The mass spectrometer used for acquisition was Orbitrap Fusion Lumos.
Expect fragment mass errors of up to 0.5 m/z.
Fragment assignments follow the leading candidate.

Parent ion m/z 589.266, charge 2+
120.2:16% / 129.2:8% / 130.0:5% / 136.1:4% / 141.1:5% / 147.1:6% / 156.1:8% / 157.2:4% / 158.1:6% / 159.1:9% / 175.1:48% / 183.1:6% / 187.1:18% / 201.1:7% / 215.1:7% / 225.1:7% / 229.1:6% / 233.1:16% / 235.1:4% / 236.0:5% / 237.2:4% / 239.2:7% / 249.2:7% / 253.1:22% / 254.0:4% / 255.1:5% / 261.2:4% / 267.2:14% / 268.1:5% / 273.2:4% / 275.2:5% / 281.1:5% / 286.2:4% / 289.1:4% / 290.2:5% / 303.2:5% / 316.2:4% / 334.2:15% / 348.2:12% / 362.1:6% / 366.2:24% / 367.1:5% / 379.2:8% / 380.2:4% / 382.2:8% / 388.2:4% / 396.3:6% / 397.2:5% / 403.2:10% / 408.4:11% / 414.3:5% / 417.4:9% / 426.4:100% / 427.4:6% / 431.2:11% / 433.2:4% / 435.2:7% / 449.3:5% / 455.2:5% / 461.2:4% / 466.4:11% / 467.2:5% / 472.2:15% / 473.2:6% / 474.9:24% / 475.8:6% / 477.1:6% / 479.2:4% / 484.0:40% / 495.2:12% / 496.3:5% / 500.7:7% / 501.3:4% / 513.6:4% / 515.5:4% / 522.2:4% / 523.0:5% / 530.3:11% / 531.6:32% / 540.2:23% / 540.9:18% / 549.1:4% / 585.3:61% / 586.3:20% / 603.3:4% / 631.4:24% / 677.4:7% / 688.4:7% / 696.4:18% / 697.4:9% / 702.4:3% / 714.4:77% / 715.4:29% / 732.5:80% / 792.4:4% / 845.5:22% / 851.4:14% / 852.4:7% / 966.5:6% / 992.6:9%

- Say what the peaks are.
  426.4 y(7)-H3PO4++, 714.4 y(6)-H3PO4+, 585.3 y(5)-H3PO4+, 175.1 y(1)+, 484.0 y(8)-H3PO4++, 715.4 y(6)-H3PO4+ 13C, 366.2 b(3)+, 540.2 prec-H3PO4++, 586.3 y(5)-H3PO4+ 13C, 472.2 y(4)-H3PO4+, 851.4 y(7)-H3PO4+, 495.2 b(4)+, 348.2 b(3)-H2O+, 403.2 y(3)+, 201.1 a(2)+, 677.4 b(6)-H3PO4+, 852.4 y(7)-H3PO4+ 13C, 158.1 y(1)-NH3+, 473.2 y(4)-H3PO4+ 13C, 229.1 b(2)+, 966.5 y(8)-H3PO4+, 367.1 b(3)+ 13C, 496.3 b(4)+ 13C, 290.2 y(2)+, 273.2 y(2)-NH3+

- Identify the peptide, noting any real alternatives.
  LDHELS(ph)LDR
Probability correct: 0.99

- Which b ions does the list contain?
  b2, b3 and b4.

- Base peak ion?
  For m/z 426.4, the assignment is y(7)-H3PO4++: the last 7 residues (HELSLDR), charge 2+ after loss of phosphoric acid.

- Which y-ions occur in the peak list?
  y1, y2 and y3.

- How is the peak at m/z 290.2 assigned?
  The peak at m/z 290.2 is y(2)+: the last 2 residues (DR), charge 1+.